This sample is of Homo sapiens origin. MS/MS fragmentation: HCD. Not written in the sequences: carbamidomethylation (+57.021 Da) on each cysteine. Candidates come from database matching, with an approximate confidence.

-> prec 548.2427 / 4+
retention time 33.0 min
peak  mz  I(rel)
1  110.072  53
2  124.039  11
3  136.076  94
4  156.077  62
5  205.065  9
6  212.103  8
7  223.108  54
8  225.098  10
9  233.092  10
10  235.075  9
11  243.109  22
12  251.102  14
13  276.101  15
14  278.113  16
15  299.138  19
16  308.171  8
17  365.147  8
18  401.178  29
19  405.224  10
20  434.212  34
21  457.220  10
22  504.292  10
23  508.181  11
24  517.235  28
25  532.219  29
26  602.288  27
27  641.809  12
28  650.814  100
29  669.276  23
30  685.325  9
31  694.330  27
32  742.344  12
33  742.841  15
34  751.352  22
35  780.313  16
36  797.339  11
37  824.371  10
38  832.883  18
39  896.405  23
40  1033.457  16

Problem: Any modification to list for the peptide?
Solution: Yep: oxidation on M3.

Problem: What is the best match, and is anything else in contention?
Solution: AGM(+15.99)SYYNSPGLHVQHMGTSH
Probability correct: 0.99

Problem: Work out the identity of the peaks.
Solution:
imm. H	110.072
imm. Y	136.076
y_1	156.077
int GM(+15.99)	205.065
b_3-CH4SO	212.103
int SY-CO	223.108
y_2-H2O	225.098
int SY-H2O	233.092
int M(+15.99)S	235.075
y_2	243.109
int SY	251.102
b_3	276.101
int YN	278.113
int GLH	308.171
int YNS	365.147
y_4	401.178
int PGLH	405.224
y_12³⁺	434.212
int PGLHV	504.292
b_5-H2O	508.181
y_9²⁺	517.235
y_5	532.219
y_11²⁺	602.288
y_12-H2O²⁺	641.809
y_12²⁺	650.814
y_6	669.276
y_13-H2O²⁺	685.325
y_13²⁺	694.330
y_14-H2O²⁺	742.344
y_14-NH3²⁺	742.841
y_14²⁺	751.352
y_7-NH3	780.313
y_7	797.339
y_15-NH3²⁺	824.371
y_15²⁺	832.883
y_8	896.405
y_9	1033.457

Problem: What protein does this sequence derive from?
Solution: Coiled-coil domain-containing protein 6 (CCDC6, Q16204), residues 388 to 407.